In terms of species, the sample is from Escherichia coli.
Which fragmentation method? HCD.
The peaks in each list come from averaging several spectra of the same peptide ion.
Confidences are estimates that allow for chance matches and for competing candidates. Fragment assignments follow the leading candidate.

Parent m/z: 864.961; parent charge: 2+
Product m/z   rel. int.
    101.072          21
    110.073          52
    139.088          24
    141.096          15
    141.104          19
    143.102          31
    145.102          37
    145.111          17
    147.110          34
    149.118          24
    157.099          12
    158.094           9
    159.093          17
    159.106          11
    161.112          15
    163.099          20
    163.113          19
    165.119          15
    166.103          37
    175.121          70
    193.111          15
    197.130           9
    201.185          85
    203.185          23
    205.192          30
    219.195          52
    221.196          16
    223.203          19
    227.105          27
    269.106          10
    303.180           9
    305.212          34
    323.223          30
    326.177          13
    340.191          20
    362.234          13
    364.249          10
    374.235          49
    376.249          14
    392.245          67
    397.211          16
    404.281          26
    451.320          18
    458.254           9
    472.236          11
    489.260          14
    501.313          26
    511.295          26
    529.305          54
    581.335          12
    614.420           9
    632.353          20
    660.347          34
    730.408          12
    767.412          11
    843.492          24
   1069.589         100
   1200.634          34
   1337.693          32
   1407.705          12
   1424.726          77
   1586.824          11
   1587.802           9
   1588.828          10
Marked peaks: 1069.589 [y(8)] | 175.121 [y(1)] | 392.245 [b(1)] | 529.305 [b(2)] | 110.073 [imm H] | 660.347 [b(3)] | 305.212 [whole tag] | 1200.634 [y(9)] | 1337.693 [y(10)] | 511.295 [b(2)-18] | 501.313 [a(2)] | 843.492 [y(6)] | 101.072 [imm Q] | 632.353 [a(3)] | 340.191 [PEI internal] | 159.093 [imm W] | 489.260 [y(3)] | 581.335 [PEILQ internal] | 730.408 [y(5)] | 767.412 [PEILQW internal] | 472.236 [y(3)-17] | 364.249 [a(1)] | 303.180 [y(2)] | 158.094 [y(1)-17]
Interpretation: [+304.2054]-SHMPEILQWQR
Assignment confidence: confident, 99%
Modifications: an iTRAQ 8-plex tag on the N-terminus
Formula: C70[13C]7H121N22[15N]O20S
Matched intensity: 44%
Bond coverage: 8 of 10
Source protein: Endoribonuclease YicC (yicC, P23839)
Position in protein: 172-182
Order not shown by the fragments: P4-E5, L7-Q8